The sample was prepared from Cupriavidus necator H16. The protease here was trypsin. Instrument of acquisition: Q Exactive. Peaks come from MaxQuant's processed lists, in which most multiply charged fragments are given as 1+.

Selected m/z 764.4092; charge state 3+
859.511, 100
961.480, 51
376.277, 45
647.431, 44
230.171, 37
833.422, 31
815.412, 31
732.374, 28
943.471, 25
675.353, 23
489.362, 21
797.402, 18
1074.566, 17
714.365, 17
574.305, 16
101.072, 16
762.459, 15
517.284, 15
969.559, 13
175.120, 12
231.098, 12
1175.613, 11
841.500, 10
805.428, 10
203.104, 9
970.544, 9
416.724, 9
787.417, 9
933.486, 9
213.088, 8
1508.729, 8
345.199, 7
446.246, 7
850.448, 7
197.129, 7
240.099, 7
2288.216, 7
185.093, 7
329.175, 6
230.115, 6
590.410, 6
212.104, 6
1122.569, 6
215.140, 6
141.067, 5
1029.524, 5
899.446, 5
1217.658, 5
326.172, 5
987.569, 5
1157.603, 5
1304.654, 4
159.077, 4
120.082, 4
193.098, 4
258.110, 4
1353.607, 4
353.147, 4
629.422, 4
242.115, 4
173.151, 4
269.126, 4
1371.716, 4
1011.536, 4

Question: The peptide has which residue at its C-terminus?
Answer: That is lysine (K).

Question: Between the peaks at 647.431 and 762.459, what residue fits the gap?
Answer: A difference of 115.028 is observed; it matches aspartate (D), residue mass 115.027.

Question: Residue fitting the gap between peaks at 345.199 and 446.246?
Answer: Here the gap is 101.047, a match for threonine (T) with its residue mass of 101.048.

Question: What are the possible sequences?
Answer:
* [TMT6plex]-DTAGTGTQITEQPDGTLK[TMT6plex]: almost certain

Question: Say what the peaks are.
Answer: 101.07 (Q immonium); 141.07 (internal-GT-H2O); 159.08 (internal-GT); 185.09 (internal-PD-CO); 197.13 (internal-IT-H2O); 203.10 (internal-TE-CO); 212.10 (internal-TQ-H2O); 213.09 (internal-PD); 215.14 (internal-IT); 230.12 (internal-TQ); 230.17 (tag ion); 231.10 (internal-TE); 240.10 (internal-EQ-H2O); 258.11 (internal-EQ); 345.20 (b1); 376.28 (y1); 446.25 (b2); 489.36 (y2); 517.28 (b3); 574.31 (b4); 590.41 (y3); 629.42 (y4-H2O); 647.43 (y4); 675.35 (b5); 714.37 (b6-H2O); 732.37 (b6); 762.46 (y5); 805.43 (a7); 815.41 (b7-H2O); 833.42 (b7); 841.50 (y6-H2O); 859.51 (y6); 933.49 (a8); 943.47 (b8-H2O); 961.48 (b8); 969.56 (y7-H2O); 970.54 (y7-NH3); 987.57 (y7); 1074.57 (b9); 1157.60 (b10-H2O); 1175.61 (b10); 1217.66 (y9); 1304.65 (b11)

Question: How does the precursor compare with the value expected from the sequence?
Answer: Compared with the calculated m/z (764.4092), the error amounts to 0.0 ppm.

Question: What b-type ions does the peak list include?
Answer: b1, b2, b3, b4, b5, b6, b7, b8, b9, b10 and b11.